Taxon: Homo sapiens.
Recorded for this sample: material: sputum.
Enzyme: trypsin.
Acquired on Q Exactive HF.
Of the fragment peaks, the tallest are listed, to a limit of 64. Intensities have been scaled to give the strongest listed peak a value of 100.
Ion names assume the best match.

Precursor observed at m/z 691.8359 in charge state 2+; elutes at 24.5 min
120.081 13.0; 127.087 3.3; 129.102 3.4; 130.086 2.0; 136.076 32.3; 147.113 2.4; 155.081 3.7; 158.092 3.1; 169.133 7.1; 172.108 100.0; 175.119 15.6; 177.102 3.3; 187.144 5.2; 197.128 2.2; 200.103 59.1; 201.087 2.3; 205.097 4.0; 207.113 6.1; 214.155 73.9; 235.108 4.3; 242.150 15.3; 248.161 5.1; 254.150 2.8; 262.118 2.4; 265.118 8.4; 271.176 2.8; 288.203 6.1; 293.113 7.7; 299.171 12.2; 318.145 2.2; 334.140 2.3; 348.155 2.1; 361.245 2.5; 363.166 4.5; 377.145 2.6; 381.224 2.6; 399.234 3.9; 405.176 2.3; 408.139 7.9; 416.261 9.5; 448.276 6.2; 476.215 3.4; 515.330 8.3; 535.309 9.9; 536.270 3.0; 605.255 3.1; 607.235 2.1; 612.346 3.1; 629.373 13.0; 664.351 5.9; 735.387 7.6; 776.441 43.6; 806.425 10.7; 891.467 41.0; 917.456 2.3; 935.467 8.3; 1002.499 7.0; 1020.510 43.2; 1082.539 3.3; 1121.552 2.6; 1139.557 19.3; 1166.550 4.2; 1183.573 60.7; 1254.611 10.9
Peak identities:
175.119 y1 +R
288.203 y2 +L
416.261 y3 +Q
515.330 y4 +V
629.373 y5 +N
776.441 y6 +F
891.467 y7 +D
1020.510 y8 +E
1183.573 y9 +Y
1254.611 y10 +A
200.103 b2 +(cam)-AA
363.166 b3 +Y
607.235 b5 +ED
158.092 y1-NH3
271.176 y2-NH3
399.234 y3-NH3
612.346 y5-NH3
1002.499 y8-H2O
1166.550 y9-NH3
172.108 a2
207.113 internal-AY-CO
214.155 internal-QL-CO
235.108 internal-AY
242.150 internal-QL
262.118 internal-FN
265.118 internal-YE-CO
293.113 internal-YE
377.145 internal-DFN
408.139 internal-YED
476.215 internal-DFNV
120.081 imm(F)
136.076 imm(Y)
Match: (cam)-AAYEDFNVQLR [0.85]; or anything else [0.15]
Explained intensity: 80% | Organism: Homo sapiens